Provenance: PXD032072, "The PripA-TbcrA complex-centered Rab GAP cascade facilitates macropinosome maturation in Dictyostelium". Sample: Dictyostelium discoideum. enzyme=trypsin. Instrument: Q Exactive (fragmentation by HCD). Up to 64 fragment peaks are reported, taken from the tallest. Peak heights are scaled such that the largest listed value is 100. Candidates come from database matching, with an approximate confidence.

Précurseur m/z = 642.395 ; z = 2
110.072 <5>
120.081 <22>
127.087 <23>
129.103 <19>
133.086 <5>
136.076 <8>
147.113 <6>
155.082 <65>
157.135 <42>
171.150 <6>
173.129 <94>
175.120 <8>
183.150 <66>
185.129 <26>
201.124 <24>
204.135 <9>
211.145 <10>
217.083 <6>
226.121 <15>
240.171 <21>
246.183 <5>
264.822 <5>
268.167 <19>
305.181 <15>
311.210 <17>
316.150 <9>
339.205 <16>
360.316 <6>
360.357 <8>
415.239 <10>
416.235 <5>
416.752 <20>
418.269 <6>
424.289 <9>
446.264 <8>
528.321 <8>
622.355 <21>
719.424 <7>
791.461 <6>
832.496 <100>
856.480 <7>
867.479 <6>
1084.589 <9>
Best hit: IAGPIPIGFITGK
Confidence: 0.99
Could also be: -
Formula: C62H102N14O15
Monoisotopic mass: 1282.7649 Da
Intensity explained: 46%
Protein: Peptidase S26 domain-containing protein (DDB_G0270758, Q55C48)
Precursor neutral mass: 1282.775 Da
Residues whose order the peaks leave open: I1-A2, G3-P4, P6-I7, G8-F9
Explained peaks: 120.081 (imm(F)) | 129.103 (y1-H2O) | 147.113 (y1) | 157.135 (a2) | 185.129 (b2) | 204.135 (y2) | 226.121 (internal AGP) | 268.167 (internal GPI) | 305.181 (y3) | 311.210 (a4) | 339.205 (b4) | 415.239 (internal PIGF) | 416.752 (y8^2+) | 418.269 (y4) | 528.321 (internal PIGFI) | 622.355 (y6) | 832.496 (y8)